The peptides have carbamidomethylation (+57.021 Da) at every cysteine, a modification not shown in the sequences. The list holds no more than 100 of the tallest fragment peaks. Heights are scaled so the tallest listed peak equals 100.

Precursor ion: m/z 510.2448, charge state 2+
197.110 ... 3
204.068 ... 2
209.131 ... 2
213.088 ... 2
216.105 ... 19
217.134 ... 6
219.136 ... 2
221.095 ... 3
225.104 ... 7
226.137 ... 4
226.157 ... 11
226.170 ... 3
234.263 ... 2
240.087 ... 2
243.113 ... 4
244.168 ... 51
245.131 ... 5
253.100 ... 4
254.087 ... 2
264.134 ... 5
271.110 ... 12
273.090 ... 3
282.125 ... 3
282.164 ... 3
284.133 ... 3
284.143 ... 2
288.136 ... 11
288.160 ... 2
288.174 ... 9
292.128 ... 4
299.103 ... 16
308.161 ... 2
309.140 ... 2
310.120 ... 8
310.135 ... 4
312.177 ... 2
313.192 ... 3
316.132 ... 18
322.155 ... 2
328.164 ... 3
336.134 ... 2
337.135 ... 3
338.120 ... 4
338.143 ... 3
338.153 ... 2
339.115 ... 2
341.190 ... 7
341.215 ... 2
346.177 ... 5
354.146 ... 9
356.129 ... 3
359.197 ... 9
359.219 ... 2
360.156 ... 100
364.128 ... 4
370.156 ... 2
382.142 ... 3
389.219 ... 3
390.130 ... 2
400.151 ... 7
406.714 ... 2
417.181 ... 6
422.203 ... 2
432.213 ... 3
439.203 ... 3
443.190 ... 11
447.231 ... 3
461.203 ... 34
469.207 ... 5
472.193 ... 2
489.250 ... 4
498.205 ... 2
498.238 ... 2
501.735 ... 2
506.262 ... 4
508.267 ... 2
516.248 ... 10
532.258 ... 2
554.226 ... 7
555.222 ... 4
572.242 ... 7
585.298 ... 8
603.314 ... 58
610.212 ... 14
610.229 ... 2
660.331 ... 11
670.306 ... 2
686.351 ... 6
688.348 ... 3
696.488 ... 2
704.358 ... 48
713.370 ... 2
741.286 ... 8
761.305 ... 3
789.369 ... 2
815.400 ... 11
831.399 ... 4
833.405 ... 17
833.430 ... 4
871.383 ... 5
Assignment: WETPFDPK (confidence 99%)
Intensity explained: 54%
Bond coverage: 6 of 7
Measured neutral mass: 1018.475 Da
Residues the ladder does not order: P7-K8
Peaks accounted for: 226.157: y2-H2O, 244.168: y2, 288.136: a2, 316.132: b2, 341.190: y3-H2O, 346.177: internal TPF, 359.197: y3, 360.156: internal PFD, 417.181: b3, 461.203: internal TPFD, 501.735: precursor-NH3^2, 506.262: y4, 585.298: y5-H2O, 603.314: y5, 686.351: y6-H2O, 704.358: y6, 815.400: y7-H2O, 833.405: y7

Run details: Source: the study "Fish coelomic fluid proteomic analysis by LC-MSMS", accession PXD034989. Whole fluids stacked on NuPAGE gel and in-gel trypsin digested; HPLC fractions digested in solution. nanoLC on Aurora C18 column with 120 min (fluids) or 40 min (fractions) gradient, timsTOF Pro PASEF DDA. Cleaved with trypsin. Measurements were performed with timsTOF Pro as the instrument.